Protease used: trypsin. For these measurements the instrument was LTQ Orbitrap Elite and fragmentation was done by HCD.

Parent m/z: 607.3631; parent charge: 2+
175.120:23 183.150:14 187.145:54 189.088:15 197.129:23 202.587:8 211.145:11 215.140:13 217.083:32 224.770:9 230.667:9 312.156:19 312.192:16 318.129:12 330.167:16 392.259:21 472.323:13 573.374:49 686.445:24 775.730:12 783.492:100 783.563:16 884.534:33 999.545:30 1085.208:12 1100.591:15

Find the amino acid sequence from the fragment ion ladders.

In neutral form, the 2+ precursor at m/z 607.3631 has a mass of 1212.712 Da.

In the y series, reading runs from the C-terminus and begins at water plus a proton (19.018):
y1 175.120: +156.102 = R
y 472.323: +297.203 = a gap of unknown composition
y 573.374: +101.051 = T
y 686.445: +113.071 = L/I
y 783.492: +97.047 = P
y 884.534: +101.042 = T
y 999.545: +115.011 = D
y 1100.591: +101.046 = T
MH+ - last y ion: 113.13 = L/I

Start at 1.007 (a proton) and follow the b series from the N-terminus:
b2 215.140: +214.133 = a gap (could be L/I + T, in either order)
b3 330.167: +115.027 = D

Sequence with mass gaps: LTDTPLT<gap 297.203>R. Mass does not tell L from I, so L stands for either.

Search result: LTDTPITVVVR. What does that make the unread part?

- VVV: calculated 297.205, observed 297.203
Calculated mass 1212.708 Da; observed 1212.712 Da.

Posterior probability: 0.99
Fragment ions: 175.120 -> y1+, 183.150 -> PI-CO internal, 187.145 -> a2+, 189.088 -> TD-CO internal, 197.129 -> b2-H2O+, 211.145 -> PI internal, 215.140 -> b2+, 217.083 -> TD internal, 312.156 -> b3-H2O+, 312.192 -> TPI internal, 318.129 -> TDT internal, 330.167 -> b3+, 392.259 -> y7++, 472.323 -> y4+, 573.374 -> y5+, 686.445 -> y6+, 783.492 -> y7+, 884.534 -> y8+, 999.545 -> y9+, 1100.591 -> y10+